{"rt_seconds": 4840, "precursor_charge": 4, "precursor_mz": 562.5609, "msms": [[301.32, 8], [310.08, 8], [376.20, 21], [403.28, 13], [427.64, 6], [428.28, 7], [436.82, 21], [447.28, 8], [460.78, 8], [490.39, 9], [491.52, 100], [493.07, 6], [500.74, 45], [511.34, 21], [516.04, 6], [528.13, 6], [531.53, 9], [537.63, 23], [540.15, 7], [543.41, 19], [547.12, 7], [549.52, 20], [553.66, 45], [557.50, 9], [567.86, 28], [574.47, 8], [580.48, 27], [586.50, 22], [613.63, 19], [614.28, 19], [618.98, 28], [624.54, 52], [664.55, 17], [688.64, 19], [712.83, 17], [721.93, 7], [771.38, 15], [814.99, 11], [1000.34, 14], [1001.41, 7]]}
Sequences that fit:
#1 [+229.1629]-VLEAETQILTDWQDK[+229.1629], probability 99%
Formula: C95[13C]8H165N21[15N]2O32 | Precursor error: -2.5 ppm | Intensity explained: 65% | Source protein: Transcriptional adapter 3 (TADA3, O75528)
Assigned peaks: 301.32 a1 or y3-18^2 | 310.08 y3^2 | 376.20 y1 | 403.28 y4^2 | 436.82 b6^2 | 460.78 y5^2 | 491.52 y2 or b7-18^2 | 500.74 b7^2 | 511.34 y6^2 | 543.41 a3 | 557.50 b8^2 | 567.86 y7^2 | 613.63 b9^2 | 624.54 y8^2 | 664.55 b10^2 | 688.64 y9^2 | 712.83 b11-18^2 | 721.93 b11^2 | 771.38 b5 | 814.99 b12^2 | 1000.34 b7 | 1001.41 b7 isotope

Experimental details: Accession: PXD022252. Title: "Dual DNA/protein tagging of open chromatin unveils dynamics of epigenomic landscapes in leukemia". Organism(s): Homo sapiens. The sample: material: nuclear lysate; extract: streptavidin enrichment of biotin-tagged chromatin proteins. The protease used was trypsin. Fragmentation by CID; spectra measured on LTQ Orbitrap. Expect fragment mass errors of up to 0.5 m/z.